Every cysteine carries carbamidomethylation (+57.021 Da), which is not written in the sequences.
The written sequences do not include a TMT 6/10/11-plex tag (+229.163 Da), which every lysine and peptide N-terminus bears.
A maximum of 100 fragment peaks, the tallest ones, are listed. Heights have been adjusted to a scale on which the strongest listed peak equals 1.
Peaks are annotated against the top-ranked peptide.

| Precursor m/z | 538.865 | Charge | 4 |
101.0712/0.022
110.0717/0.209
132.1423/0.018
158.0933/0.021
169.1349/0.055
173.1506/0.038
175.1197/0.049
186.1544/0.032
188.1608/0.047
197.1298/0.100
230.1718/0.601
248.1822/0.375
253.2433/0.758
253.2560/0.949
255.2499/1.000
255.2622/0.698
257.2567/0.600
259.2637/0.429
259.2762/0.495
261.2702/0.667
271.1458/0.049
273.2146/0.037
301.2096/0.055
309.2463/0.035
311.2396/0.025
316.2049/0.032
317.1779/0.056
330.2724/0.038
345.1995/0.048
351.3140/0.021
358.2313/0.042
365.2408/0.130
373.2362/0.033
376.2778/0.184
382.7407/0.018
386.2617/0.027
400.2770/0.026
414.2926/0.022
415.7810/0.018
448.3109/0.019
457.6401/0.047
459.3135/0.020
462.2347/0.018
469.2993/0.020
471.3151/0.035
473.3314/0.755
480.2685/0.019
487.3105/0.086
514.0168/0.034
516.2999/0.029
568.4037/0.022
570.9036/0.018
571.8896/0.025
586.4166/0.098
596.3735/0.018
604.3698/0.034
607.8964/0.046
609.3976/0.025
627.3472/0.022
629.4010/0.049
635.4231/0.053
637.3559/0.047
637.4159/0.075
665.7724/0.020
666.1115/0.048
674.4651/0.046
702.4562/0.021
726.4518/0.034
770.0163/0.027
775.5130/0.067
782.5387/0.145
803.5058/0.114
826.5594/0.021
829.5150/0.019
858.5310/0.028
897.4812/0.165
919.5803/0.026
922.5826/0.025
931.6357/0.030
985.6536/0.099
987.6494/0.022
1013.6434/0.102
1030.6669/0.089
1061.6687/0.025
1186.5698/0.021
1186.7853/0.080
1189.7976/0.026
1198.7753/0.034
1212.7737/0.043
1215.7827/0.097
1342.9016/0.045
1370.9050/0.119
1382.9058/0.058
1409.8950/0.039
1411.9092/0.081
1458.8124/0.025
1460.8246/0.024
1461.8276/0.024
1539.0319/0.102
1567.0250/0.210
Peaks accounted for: y1 +K at 376.2778; y2 +P at 473.3314; y3 +I at 586.4166; y5 +PV at 782.5387; b1 +D at 345.1995; b2 +K at 702.4562; b3 +T at 803.5058; b5 +PL at 1013.6434; b6 +K at 1370.9050; b6 3+ at 457.6401; b8 +PV at 1567.0250; y3-H2O at 568.4037; a2 at 674.4651; a3 at 775.5130; a5 at 985.6536; a6 at 1342.9016; a8 at 1539.0319; intact tag at 230.1718
Top candidate: DKTPLKPVIPK
Match probability: 99%
Modifications: only the fixed ones | Elemental formula: C90[13C]16H182N18[15N]4O23 | Monoisotopic mass: 2151.4166 Da | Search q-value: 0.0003 | Residues the ladder does not order: P4-L5, P7-V8

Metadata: Species sampled: Mytilus galloprovincialis. The sample: material: oocytes; multiplexed conditions: seawater control, DMSO 1.5 M, ethylene glycol 1.5 M, each cryoprotectant with flash freezing or monitored slow freezing; fraction: 8. Proteins were cut into peptides with trypsin. Note that the instrument was LTQ Orbitrap Elite.